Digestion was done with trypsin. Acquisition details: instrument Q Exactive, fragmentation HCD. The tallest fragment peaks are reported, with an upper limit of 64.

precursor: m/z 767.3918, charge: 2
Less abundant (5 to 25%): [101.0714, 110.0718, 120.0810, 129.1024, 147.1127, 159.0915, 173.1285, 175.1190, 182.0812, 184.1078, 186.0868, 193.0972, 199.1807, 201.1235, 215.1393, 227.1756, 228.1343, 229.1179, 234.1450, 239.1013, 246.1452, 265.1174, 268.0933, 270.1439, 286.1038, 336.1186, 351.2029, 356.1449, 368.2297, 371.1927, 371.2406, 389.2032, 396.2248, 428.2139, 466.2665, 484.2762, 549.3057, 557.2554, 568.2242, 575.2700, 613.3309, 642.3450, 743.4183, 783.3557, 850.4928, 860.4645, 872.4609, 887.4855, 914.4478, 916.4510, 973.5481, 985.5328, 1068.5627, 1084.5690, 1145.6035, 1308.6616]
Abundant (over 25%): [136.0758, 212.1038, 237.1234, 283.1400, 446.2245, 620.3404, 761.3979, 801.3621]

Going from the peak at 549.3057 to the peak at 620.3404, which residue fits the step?
With a residue mass of 71.0371, alanine (A) matches the gap of 71.0347.

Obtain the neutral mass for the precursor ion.
Mass (neutral) 1532.769 Da, computed as (m/z − 1.00728) × 2.

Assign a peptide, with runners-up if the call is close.
[Gln->pyro-Glu]-QLLPNALPEEPDSK 99%

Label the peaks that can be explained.
m/z 101.0714: imm. Q
m/z 129.1024: y1-H2O
m/z 147.1127: y1
m/z 234.1450: y2
m/z 283.1400: int PNA
m/z 356.1449: int PEE
m/z 396.2248: int LPNA
m/z 428.2139: y4-H2O
m/z 446.2245: y4
m/z 549.3057: b5
m/z 557.2554: y5-H2O
m/z 568.2242: int PEEPD
m/z 575.2700: y5
m/z 620.3404: b6
m/z 783.3557: y7-H2O
m/z 801.3621: y7
m/z 914.4478: y8

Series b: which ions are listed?
b5 and b6.